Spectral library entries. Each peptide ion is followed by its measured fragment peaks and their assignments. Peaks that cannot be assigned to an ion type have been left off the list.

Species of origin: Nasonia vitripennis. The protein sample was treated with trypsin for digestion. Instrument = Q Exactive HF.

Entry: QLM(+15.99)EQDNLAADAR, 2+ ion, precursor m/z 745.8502
175.119 64 y1
214.154 33 a2
224.139 11 b2-H2O
242.148 17 b2
246.155 100 y2
277.083 19 internal M(+15.99)E
361.183 19 y3
372.159 50 b3-NH3
405.143 6 internal M(+15.99)EQ
432.219 45 y4
501.201 6 b4-NH3
503.259 49 y5
616.341 11 y6
730.378 28 y7
736.846 48 precursor-H2O^2
845.406 42 y8
971.406 6 b8-NH3
973.463 30 y9
1102.515 35 y10
1185.539 7 y11-CH4SO
1249.542 20 y11
Posterior probability: 0.99

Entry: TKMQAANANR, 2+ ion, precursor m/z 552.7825
84.044 9 Q-NH3 immonium
84.081 34 K-NH3 immonium
175.118 13 y1
212.140 9 b2-H2O
230.150 45 b2
361.190 11 b3
474.237 9 y4
502.256 14 y9^2
545.277 14 y5
616.315 57 y6
744.373 50 y7
745.363 11 b7
875.416 100 y8
Posterior probability: 0.99

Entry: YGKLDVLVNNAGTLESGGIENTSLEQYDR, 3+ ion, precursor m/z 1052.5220
228.133 4 internal GGI
229.091 6 internal NN
243.132 6 internal LE
290.144 16 y2
328.188 6 internal LDV
427.252 19 internal DVLV
453.208 28 y3
462.267 11 b4
577.294 15 b5
581.263 33 y4
664.850 6 b13-NH3^2
676.364 37 b6
710.310 41 y5
789.453 30 b7
823.390 27 y6
888.520 38 b8
910.424 65 y7
1002.541 14 b9
1011.468 41 y8
1107.502 5 y9-H2O
1108.493 13 y9-NH3
1116.590 5 b10
1125.513 71 y9
1187.625 15 b11
1236.536 12 y10-H2O
1237.526 21 y10-NH3
1244.646 5 b12
1254.558 100 y10
1327.691 6 b13-H2O
1345.694 6 b13
1367.650 19 y11
1424.657 34 y12
1464.655 5 y13-NH3
1481.673 50 y13
1482.695 29 b28-NH3^2
1551.687 11 y14-NH3
1568.710 60 y14
1587.831 5 b15
1679.721 5 y15-H2O
1680.729 11 y15-NH3
1697.764 38 y15
1810.843 10 y16
1968.898 6 y18
Posterior probability: 0.99